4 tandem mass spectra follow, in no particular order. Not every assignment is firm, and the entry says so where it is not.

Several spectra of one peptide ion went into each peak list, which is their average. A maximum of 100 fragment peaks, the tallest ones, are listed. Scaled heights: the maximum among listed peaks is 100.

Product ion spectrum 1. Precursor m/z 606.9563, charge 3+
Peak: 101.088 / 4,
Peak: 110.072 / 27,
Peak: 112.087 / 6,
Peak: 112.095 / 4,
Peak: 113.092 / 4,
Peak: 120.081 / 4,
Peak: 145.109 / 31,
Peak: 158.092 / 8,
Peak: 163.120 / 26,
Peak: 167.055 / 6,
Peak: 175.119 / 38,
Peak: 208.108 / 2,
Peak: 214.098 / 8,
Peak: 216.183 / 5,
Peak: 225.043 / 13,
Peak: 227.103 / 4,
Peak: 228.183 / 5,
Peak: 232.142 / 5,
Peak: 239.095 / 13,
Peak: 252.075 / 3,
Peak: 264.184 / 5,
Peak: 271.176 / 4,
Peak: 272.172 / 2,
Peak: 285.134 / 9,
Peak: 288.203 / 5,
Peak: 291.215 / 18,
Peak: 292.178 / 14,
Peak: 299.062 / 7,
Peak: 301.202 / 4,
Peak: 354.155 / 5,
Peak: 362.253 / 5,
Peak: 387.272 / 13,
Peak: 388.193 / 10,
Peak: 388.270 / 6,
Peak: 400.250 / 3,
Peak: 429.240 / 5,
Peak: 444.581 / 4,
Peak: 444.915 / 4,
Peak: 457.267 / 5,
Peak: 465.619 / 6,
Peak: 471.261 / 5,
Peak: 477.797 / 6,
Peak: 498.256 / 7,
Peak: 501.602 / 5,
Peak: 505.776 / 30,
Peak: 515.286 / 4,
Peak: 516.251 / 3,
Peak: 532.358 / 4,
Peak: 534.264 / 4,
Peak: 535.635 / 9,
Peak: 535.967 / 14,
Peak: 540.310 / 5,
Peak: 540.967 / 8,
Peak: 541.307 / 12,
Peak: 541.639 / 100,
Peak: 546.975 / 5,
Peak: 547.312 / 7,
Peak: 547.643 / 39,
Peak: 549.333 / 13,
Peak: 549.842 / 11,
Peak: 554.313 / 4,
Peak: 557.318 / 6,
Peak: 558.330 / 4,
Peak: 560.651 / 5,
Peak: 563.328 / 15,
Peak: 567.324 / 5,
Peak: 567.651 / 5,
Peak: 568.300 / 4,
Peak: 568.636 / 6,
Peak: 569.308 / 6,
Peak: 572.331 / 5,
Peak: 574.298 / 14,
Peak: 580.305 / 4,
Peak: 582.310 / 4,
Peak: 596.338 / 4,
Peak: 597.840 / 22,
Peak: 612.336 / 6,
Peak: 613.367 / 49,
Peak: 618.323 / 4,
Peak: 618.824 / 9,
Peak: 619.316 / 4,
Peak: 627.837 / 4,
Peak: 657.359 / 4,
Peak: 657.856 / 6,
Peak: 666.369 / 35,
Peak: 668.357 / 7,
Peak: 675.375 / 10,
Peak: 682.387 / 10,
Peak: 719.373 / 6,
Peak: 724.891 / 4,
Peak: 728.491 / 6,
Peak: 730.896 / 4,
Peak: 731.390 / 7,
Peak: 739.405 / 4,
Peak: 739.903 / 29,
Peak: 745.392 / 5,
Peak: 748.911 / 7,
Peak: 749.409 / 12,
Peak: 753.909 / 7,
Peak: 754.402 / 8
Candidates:
- [iTRAQ4plex]-FHS[Phospho]GNK[iTRAQ4plex]S[Phospho]PEVLR (0.99)
Annotated peaks: 110.072 imm(H) | 112.087 imm(R-NH3) | 120.081 imm(F) | 145.109 intact tag | 158.092 y1-NH3 | 175.119 y1 | 264.184 a1 | 271.176 y2-NH3 | 288.203 y2 | 292.178 b1 | 387.272 y3 | 388.270 y3 13C | 429.240 b2 | 471.261 b6-H3PO4^2 | 477.797 y7-H3PO4^2 | 498.256 b3-H3PO4 | 563.328 y9-H3PO4^2 | 574.298 precursor-H3PO4^3 | 596.338 y5-NH3 | 613.367 y5 | 682.387 y6-H3PO4

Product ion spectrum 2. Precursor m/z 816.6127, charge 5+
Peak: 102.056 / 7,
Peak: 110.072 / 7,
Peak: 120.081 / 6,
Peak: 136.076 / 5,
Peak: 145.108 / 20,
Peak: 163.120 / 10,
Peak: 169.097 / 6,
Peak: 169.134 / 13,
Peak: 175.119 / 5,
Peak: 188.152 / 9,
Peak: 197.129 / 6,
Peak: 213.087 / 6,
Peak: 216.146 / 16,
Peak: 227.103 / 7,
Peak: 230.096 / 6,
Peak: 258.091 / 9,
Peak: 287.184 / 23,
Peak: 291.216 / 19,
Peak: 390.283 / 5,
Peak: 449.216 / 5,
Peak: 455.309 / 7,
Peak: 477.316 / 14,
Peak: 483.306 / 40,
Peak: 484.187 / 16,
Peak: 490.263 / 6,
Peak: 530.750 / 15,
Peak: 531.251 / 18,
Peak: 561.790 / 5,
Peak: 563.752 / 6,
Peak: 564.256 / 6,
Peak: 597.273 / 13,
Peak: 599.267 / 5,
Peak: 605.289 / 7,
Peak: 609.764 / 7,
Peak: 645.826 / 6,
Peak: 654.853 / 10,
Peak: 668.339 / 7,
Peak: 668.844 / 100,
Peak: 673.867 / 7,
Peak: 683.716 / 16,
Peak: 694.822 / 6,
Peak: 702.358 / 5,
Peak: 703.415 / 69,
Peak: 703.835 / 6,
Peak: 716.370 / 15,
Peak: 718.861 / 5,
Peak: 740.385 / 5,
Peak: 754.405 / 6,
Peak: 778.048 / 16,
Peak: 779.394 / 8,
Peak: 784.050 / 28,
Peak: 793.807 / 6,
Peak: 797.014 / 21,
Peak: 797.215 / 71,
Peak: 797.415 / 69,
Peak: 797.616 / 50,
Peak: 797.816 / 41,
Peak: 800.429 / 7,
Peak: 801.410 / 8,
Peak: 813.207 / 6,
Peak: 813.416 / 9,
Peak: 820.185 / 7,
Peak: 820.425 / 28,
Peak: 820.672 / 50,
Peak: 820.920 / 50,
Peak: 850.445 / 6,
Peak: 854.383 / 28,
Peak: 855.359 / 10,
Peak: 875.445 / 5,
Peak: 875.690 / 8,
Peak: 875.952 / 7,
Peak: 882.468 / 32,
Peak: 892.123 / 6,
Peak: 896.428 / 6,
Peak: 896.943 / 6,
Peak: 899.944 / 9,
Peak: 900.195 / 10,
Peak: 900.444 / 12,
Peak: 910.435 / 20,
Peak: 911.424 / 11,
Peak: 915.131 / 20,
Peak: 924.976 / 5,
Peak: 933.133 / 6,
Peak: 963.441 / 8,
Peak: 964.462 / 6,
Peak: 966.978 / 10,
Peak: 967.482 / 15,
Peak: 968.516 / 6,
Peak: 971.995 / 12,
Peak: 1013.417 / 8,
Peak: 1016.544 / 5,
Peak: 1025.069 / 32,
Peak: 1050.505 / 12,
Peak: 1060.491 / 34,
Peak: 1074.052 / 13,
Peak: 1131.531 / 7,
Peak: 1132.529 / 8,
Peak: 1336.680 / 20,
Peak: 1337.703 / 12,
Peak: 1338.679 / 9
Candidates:
- [iTRAQ4plex]-AAPVPC[Carbamidomethyl]PERVDPPC[Carbamidomethyl]ELPELEK[iTRAQ4plex]PERGPS[Phospho]PESVK[iTRAQ4plex] (0.90)
Annotated peaks: 102.056 imm(E) | 145.108 intact tag | 188.152 a1 | 216.146 b1 | 287.184 b2 | 291.216 y1 | 390.283 y2 | 455.309 a4 | 477.316 y3 | 483.306 b4 | 484.187 PC[Carbamidomethyl]PE internal | 561.790 b9^2 | 597.273 PPC[Carbamidomethyl]EL internal | 654.853 y11-H3PO4^2 | 668.844 b11^2 | 703.415 y5 | 716.370 y16^3 | 740.385 b6 | 797.014 precursor-H3PO4^5 | 797.215 precursor-H3PO4^5 13C | 797.415 precursor-H3PO4^5 13C2 | 797.616 precursor-H3PO4^5 13C3 | 813.207 precursor-NH3^5 | 813.416 precursor-NH3^5 13C | 910.435 b15^2 | 915.131 y21^3 | 966.978 b16^2 | 967.482 b16^2 13C | 1025.069 y16-H3PO4^2 | 1074.052 y16^2 | 1336.680 b11 | 1337.703 b11 13C

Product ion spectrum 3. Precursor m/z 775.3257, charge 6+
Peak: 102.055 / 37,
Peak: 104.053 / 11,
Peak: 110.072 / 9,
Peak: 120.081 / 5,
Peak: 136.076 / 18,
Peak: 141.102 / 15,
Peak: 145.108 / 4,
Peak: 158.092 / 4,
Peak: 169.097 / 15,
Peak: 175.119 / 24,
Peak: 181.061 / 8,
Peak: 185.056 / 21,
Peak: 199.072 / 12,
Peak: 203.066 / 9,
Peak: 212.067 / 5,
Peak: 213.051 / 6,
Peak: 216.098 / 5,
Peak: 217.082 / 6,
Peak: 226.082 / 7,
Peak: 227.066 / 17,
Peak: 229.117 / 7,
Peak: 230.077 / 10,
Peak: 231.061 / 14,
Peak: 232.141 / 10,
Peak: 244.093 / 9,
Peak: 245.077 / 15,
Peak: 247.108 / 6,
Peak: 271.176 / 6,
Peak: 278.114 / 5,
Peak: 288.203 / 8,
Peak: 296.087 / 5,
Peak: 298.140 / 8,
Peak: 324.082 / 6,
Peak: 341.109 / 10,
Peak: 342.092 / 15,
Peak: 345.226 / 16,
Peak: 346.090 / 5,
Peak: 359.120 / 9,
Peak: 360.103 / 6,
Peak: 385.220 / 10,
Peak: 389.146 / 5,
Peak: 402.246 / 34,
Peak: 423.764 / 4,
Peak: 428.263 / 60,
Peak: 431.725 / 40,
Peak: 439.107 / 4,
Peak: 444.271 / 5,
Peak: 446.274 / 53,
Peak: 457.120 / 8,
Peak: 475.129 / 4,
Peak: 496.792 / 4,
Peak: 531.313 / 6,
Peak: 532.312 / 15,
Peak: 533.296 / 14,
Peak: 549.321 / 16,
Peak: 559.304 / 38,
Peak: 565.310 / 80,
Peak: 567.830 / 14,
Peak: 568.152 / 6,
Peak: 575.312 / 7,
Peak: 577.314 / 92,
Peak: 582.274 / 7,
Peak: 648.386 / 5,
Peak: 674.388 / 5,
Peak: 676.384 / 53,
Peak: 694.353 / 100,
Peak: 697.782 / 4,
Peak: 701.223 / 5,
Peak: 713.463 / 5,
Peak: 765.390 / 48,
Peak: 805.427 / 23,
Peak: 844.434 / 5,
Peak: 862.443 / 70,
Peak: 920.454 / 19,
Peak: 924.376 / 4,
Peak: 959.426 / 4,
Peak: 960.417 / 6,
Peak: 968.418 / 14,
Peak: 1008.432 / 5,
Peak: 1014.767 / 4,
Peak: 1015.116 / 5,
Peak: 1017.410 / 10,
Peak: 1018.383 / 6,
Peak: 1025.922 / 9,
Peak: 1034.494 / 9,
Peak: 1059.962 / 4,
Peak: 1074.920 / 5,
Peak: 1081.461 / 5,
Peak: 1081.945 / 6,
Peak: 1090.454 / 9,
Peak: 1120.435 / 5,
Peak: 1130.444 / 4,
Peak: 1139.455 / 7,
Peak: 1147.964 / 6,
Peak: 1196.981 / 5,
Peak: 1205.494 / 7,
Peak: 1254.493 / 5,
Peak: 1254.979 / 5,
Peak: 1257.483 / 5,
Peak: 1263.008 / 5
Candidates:
- [iTRAQ4plex]-SLTMVEDNEDDDEDGEELLHHHRGSHC[Carbamidomethyl]S[Phospho]GSGDPAEYNLR (0.40)
- [iTRAQ4plex]-SLTMVEDNEDDDEDGEELLHHHRGSHC[Carbamidomethyl]SGS[Phospho]GDPAEYNLR (0.35)
- [iTRAQ4plex]-SLTMVEDNEDDDEDGEELLHHHRGS[Phospho]HC[Carbamidomethyl]SGSGDPAEYNLR (0.15)
Annotated peaks (first sequence): 102.055 imm(E) | 104.053 imm(M) | 110.072 imm(H) | 136.076 imm(Y) | 141.102 PA-CO internal | 145.108 intact tag | 158.092 y1-NH3 | 169.097 PA internal | 175.119 y1 | 203.066 DD-CO internal | 216.098 NE-CO internal | 217.082 ED-CO internal | 226.082 NE-H2O internal | 227.066 ED-H2O internal | 229.117 VE internal | 230.077 DN internal | 231.061 DD internal | 232.141 b1 | 244.093 NE internal | 245.077 ED internal | 271.176 y2-NH3 | 278.114 YN internal | 288.203 y2 | 298.140 PAE internal | 341.109 EDN-H2O internal | 342.092 EDD-H2O internal | 345.226 b2 | 346.090 DDD internal | 359.120 EDN internal | 360.103 EDD internal | 385.220 y3-NH3 | 402.246 y3 | 428.263 b3-H2O | 431.725 y7^2 | 446.274 b3 | 475.129 EDDD internal | 549.321 a4 | 559.304 b4-H2O | 565.310 y4 | 577.314 b4 | 648.386 a5 | 676.384 b5 | 694.353 y5 | 765.390 y6 | 805.427 b6 | 844.434 y7-H2O | 862.443 y7 | 920.454 b7 | 1034.494 b8 | 1059.962 y19-H3PO4^2

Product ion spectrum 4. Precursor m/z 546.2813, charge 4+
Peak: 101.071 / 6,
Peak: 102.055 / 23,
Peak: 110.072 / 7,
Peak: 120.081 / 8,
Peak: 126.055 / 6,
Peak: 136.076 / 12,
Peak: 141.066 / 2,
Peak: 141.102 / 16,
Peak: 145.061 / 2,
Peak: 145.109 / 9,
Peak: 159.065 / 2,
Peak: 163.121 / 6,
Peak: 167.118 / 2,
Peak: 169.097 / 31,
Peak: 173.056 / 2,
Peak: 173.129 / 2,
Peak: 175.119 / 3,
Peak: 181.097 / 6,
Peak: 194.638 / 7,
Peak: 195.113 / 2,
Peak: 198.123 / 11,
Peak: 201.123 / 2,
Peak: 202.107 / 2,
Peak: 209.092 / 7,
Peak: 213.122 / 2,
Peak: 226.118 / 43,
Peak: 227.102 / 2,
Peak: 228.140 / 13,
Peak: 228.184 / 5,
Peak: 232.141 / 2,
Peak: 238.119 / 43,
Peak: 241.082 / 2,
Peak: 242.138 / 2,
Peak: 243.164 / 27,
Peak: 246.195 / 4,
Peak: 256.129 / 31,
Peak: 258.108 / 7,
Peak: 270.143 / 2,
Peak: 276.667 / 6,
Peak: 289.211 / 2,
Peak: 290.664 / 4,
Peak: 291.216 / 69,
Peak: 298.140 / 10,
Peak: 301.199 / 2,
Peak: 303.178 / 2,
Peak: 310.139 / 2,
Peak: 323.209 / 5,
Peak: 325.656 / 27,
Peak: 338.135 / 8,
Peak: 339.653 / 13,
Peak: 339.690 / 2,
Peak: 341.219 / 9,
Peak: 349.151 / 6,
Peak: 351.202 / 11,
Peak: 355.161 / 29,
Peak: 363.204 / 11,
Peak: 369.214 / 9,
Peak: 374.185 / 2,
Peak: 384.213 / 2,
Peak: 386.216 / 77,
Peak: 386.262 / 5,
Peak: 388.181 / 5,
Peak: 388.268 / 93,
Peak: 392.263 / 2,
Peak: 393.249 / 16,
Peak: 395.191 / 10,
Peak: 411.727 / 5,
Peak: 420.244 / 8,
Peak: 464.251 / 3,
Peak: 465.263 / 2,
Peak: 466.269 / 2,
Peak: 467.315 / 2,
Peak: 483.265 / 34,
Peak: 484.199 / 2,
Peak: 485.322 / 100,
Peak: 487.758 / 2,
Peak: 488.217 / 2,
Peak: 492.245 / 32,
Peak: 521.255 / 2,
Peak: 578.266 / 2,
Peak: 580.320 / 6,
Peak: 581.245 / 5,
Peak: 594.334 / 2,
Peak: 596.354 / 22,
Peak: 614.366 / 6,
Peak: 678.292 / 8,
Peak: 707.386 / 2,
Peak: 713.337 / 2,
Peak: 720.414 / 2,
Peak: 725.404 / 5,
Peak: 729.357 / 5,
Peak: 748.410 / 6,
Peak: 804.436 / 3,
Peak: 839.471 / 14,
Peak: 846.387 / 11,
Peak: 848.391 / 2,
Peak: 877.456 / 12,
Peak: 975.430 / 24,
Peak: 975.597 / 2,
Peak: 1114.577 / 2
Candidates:
- [iTRAQ4plex]-SAT[Phospho]PPPAEPASLPQEPPK[iTRAQ4plex] (0.99)
Annotated peaks: 101.071 imm(Q) | 102.055 imm(E) | 141.102 PA-CO internal | 145.109 intact tag | 167.118 PP-CO internal | 169.097 PA internal | 173.129 SL-CO internal | 194.638 y2^2 | 195.113 PP internal | 198.123 PQ-CO internal | 201.123 SL internal | 209.092 EP-H2O internal | 226.118 PQ internal | 227.102 EP internal | 232.141 b1 | 238.119 PAS-H2O internal | 243.164 y3^2 | 256.129 PAS internal | 258.108 QE internal | 291.216 y1 | 298.140 PAE internal | 303.178 b2 | 355.161 PQE internal | 363.204 y5-NH3^2 | 369.214 PASL internal | 386.216 b3-H3PO4 | 388.268 y2 | 395.191 PPAE internal | 411.727 y6-NH3^2 | 420.244 y6^2 | 466.269 PASLP internal | 467.315 y3-H2O | 483.265 b4-H3PO4 | 484.199 b3 | 485.322 y3 | 492.245 PPPAE internal | 580.320 b5-H3PO4 | 581.245 b4 | 594.334 PASLPQ internal | 596.354 y4-H2O | 614.366 y4 | 678.292 b5 | 725.404 y5-NH3 | 748.410 b7-H3PO4 | 839.471 y6 | 846.387 b7 | 877.456 b8-H3PO4 | 975.430 b8

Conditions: organism=Mus musculus. Precursor fragmentation: HCD.